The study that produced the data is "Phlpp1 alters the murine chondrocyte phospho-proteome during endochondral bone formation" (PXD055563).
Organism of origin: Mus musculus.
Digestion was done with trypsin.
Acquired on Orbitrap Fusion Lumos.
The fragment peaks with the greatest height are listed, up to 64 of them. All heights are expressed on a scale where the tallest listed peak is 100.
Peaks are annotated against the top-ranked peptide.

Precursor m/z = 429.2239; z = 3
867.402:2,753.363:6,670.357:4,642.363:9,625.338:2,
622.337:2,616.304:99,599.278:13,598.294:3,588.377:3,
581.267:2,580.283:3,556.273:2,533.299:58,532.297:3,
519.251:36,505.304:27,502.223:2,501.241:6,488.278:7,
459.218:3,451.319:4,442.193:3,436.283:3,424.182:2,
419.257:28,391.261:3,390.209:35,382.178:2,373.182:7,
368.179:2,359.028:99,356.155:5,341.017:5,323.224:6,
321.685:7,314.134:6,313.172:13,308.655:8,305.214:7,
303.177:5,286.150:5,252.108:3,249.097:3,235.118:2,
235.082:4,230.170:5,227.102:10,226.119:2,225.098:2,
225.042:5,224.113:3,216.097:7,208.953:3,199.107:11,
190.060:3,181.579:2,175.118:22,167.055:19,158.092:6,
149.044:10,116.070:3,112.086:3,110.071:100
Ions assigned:
m/z 110.071: imm H
m/z 616.304: y5
m/z 533.299: b2
m/z 519.251: y4
m/z 390.209: y3
m/z 419.257: b1
m/z 505.304: a2
m/z 175.118: y1
m/z 599.278: y5-17
m/z 199.107: int PE-28
m/z 227.102: int PE
m/z 642.363: a3
m/z 308.655: y5^2
m/z 373.182: y3-17
m/z 216.097: int SQ
m/z 305.214: cleaved tag
m/z 501.241: y4-18
m/z 158.092: y1-17
m/z 314.134: int PES
m/z 753.363: y6
m/z 286.150: y2-17
m/z 303.177: y2
m/z 670.357: b3
m/z 391.261: a1
m/z 112.086: imm R-17
m/z 598.294: y5-18
m/z 252.108: int NH
m/z 224.113: int NH-28
m/z 442.193: int PESQ
m/z 368.179: y6-18^2
m/z 556.273: b7^2
m/z 235.118: int HP
m/z 867.402: y7
m/z 502.223: y4-17
Proposed peptide: (tmtpro)-NNHPESQR
ID confidence: very high
PTMs: a TMTpro tag on the N-terminus | Molecular formula: C46[13C]7H85N17[15N]2O18 | Calculated monoisotopic mass: 1284.6496 Da | Precursor error: +0.2 ppm | Backbone bonds with an ion: 7 of 7 | Protein: CD109 antigen (Cd109, Q8R422) | Protein positions: 403-410 | Taxon: Mus musculus